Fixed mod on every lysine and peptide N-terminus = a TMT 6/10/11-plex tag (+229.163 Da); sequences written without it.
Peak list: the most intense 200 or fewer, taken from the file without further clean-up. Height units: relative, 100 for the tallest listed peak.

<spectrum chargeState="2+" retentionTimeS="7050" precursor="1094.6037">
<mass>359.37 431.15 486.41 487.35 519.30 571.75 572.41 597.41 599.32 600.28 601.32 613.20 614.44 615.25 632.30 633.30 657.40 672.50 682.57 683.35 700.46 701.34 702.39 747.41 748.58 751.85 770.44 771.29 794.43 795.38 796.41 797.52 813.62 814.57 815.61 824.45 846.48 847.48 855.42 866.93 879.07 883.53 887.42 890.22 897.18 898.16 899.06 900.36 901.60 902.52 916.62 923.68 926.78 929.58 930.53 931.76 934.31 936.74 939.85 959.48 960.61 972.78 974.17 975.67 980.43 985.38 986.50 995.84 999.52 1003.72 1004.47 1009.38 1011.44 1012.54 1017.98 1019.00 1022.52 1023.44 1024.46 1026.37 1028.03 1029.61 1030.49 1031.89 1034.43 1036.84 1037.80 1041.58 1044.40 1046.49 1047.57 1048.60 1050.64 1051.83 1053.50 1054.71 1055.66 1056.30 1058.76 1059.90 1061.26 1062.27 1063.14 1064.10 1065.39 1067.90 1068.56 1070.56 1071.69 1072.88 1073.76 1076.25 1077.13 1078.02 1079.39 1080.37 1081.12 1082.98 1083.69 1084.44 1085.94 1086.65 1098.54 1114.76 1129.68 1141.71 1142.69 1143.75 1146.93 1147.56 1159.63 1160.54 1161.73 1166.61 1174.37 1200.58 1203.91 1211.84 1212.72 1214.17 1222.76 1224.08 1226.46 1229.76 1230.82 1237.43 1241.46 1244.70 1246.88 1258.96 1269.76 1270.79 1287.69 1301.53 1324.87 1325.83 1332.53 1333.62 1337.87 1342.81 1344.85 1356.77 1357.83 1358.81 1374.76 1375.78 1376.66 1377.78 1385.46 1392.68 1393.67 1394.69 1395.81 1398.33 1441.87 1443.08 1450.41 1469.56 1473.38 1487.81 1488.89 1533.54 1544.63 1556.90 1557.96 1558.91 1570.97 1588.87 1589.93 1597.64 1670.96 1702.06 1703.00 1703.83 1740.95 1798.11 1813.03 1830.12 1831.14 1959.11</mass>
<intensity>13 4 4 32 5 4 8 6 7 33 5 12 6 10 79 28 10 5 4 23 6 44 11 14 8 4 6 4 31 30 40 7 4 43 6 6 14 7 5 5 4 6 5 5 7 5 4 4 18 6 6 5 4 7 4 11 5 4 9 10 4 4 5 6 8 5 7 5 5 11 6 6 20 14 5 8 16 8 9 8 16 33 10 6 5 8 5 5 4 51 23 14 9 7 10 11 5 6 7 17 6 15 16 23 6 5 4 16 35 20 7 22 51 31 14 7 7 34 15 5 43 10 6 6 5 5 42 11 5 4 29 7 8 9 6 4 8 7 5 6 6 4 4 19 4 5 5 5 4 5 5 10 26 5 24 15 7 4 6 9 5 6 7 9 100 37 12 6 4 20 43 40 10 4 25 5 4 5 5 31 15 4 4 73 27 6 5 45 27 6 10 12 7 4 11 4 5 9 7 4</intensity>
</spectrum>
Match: EQITISQLSLVDLAGSER
Probability correct: 99%
Formula: C91[13C]4H163N24[15N]O33
Calculated monoisotopic mass: 2187.1950 Da
Precursor error: -1.0 ppm
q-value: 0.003
From protein: Kinesin-like protein KIF23 (KIF23, Q02241)
Protein positions: 326-343
Taxon: Homo sapiens
Measured neutral mass: 2187.193 Da
Ion assignments: 359.37 (b1), 487.35 (b2), 519.30 (y5), 572.41 (a3), 600.28 (b3), 601.32 (b3 isotope), 615.25 (y6-NH3), 632.30 (y6), 633.30 (y6 isotope), 683.35 (b4-H2O), 701.34 (b4), 702.39 (b4 isotope), 747.41 (y7), 748.58 (y7 isotope), 796.41 (b5-H2O), 814.57 (b5), 815.61 (b5 isotope), 846.48 (y8), 847.48 (y8 isotope), 883.53 (b6-H2O), 901.60 (b6), 902.52 (b6 isotope), 959.48 (y9), 960.61 (y9 isotope), 1029.61 (b7), 1030.49 (b7 isotope), 1046.49 (y10), 1047.57 (y10 isotope), 1085.94 (precursor-H2O^2+), 1114.76 (a8), 1141.71 (y11-H2O), 1142.69 (b8), 1143.75 (b8 isotope), 1159.63 (y11), 1160.54 (y11 isotope), 1229.76 (b9), 1230.82 (b9 isotope), 1269.76 (y12-H2O), 1287.69 (y12), 1324.87 (b10-H2O), 1325.83 (b10-H2O isotope), 1342.81 (b10), 1356.77 (y13-H2O), 1374.76 (y13), 1375.78 (y13 isotope), 1441.87 (b11), 1487.81 (y14), 1488.89 (y14 isotope), 1556.90 (b12), 1557.96 (b12 isotope), 1588.87 (y15), 1589.93 (y15 isotope), 1702.06 (y16), 1703.00 (y16 isotope), 1740.95 (b14), 1798.11 (b15), 1813.03 (y17-NH3), 1830.12 (y17), 1831.14 (y17 isotope)

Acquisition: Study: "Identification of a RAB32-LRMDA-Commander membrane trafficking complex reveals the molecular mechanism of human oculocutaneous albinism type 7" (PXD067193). Organism of origin: Homo sapiens. Experimental condition: material: GFP-trap pulldown from cultured cells; treatment: GFP-trap pull-down; method: TMT 10plex, high-pH fractionated, SPS-MS3, Proteome Discoverer result file. The digestion used trypsin. MS2 fragmentation method: CID. Expect fragment mass errors of up to 0.5 m/z.